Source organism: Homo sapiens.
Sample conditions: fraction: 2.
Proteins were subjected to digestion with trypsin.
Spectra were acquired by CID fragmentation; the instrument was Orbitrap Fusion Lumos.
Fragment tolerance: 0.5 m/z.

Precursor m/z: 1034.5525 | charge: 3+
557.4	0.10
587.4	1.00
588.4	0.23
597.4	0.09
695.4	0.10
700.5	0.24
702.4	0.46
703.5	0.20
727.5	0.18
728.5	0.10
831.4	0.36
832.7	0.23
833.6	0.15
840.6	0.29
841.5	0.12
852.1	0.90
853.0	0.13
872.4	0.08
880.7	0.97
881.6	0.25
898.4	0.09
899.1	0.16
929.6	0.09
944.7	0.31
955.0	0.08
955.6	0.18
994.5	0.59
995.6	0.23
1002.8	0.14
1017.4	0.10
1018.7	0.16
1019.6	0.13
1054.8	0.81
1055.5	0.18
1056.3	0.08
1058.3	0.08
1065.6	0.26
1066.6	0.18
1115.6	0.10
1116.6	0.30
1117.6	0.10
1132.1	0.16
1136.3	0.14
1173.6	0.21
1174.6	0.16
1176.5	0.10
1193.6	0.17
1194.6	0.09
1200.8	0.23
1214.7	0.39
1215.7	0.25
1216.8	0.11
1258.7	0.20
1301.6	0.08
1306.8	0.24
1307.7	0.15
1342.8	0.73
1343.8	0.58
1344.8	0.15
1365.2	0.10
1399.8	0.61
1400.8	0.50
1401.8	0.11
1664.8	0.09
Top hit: [+229.1629]-TLLGIIDC[+57.0215]VQGPPAMLQAYEDPGGK[+229.1629]
Conf.: 0.99
Competing matches: none found
Mods: a TMT 6/10/11-plex tag on the N-terminus, carbamidomethylation on C8 and a TMT 6/10/11-plex tag on K25
Elemental formula: C132[13C]8H227N31[15N]2O41S2
Precursor mass error: +0.4 ppm
Matched intensity: 74%
Backbone bonds with an ion: 16 of 24
Protein match: Inositol 1,4,5-trisphosphate-gated calcium channel ITPR3 (ITPR3, Q14573)
Residues: 887-911
Observed mass: 3100.636 Da
Order taken from the database: T1-L3, G4-I5, P12-A14, P22-K25
Peak labels: 587.4 (y4), 702.4 (y5), 831.4 (y6), 994.5 (y7), 1065.6 (y8), 1193.6 (y9), 852.1 (y14²⁺), 880.7 (y15²⁺), 944.7 (y16²⁺), 557.4 (b3), 727.5 (b5), 840.6 (b6), 955.6 (b7), 1115.6 (b8), 1214.7 (b9), 1342.8 (b10), 1399.8 (b11), 1664.8 (b14), 898.4 (b15²⁺), 955.0 (b16²⁺), 1054.8 (b18²⁺), 1136.3 (b19²⁺), 1200.8 (b20²⁺), 597.4 (y9²⁺ or b4-NH3), 1306.8 (y10 or b22²⁺), 588.4 (y4+i), 703.5 (y5+i), 728.5 (b5+i), 841.5 (b6+i), 995.6 (y7+i), 1066.6 (y8+i), 1194.6 (y9+i), 1215.7 (b9+i), 1343.8 (b10+i), 1400.8 (b11+i)